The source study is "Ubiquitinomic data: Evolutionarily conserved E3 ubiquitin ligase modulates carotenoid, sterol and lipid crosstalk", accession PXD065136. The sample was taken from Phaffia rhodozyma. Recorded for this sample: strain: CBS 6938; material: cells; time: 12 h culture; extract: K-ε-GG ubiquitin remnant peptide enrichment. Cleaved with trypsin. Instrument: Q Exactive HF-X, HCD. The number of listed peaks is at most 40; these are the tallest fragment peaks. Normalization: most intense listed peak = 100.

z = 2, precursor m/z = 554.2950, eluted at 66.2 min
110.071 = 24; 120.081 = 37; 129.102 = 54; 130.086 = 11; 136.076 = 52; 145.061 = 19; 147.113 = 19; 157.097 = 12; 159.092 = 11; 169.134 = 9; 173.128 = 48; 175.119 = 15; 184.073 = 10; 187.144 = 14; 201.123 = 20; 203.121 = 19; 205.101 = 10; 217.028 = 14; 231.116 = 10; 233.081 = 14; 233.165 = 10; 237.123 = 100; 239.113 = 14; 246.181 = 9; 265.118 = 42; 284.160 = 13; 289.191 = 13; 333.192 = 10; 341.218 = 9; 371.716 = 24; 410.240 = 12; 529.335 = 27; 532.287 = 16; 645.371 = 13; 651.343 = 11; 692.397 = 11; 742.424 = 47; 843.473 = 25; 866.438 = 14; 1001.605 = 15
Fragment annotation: y1-H2O = 129.102; y1-NH3 = 130.086; Y immonium = 136.076; y1 = 147.113; W immonium = 159.092; a2 = 237.123; b2 = 265.118; y2 = 333.192; y6 2+ = 371.716; internal PLAQ = 410.240; y4 = 532.287; y5 = 645.371; y6 = 742.424; y7 = 843.473
Suggested sequence: TYTPLAQWK
Match probability: 99%
Alternative assignments: none
Modifications: none | Elemental formula: C53H78N12O14 | Theoretical neutral mass: 1106.5760 Da | Explained intensity: 51% | Cleavages seen: 6 of 8 | Protein match: Autophagy-related protein 9 (A0A0F7SX76) | Location: 494-502